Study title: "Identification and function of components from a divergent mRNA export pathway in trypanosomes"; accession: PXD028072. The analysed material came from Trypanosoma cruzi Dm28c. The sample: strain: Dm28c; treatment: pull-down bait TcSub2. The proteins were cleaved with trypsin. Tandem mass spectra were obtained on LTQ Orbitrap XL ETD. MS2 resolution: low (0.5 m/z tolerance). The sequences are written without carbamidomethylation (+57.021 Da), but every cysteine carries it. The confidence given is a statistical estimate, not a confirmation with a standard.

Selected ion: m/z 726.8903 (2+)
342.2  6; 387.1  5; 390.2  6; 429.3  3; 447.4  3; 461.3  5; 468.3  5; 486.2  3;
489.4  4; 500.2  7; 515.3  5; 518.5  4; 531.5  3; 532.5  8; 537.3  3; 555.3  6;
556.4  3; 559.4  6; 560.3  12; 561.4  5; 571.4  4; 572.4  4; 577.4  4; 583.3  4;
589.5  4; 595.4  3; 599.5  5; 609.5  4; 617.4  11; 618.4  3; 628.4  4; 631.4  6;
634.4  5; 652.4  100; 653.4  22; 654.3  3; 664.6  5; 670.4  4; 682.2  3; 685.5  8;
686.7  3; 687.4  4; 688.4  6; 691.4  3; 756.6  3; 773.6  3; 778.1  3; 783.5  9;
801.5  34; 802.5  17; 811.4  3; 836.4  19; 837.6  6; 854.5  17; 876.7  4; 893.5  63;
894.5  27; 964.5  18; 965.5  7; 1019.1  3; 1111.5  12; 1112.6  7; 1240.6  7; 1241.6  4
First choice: VLEFAGLAPSGTYK
Confidence in the match: 95%
Competing matches: n/a
Modified residues: none; Elemental formula: C68H105N15O20; Mass error: +0.0 ppm; Intensity explained: 71%; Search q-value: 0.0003; Neutral mass: 1451.766 Da; Order not fixed by the main ion series: V1-L2, L7-A8, G11-K14
Annotation:
652.4,y6
893.5,y9
801.5,b8
894.5,y9+i
653.4,y6+i
836.4,y8
964.5,y10
802.5,b8+i
560.3,b5
1111.5,y11
617.4,b6
783.5,b8-H2O
1240.6,y12
1112.6,y11+i
965.5,y10+i
342.2,b3
837.6,y8+i
555.3,y5
461.3,a4
468.3,y4
634.4,y6-H2O
561.4,b5+i
489.4,b4
1241.6,y12+i
537.3,y5-H2O
618.4,b6+i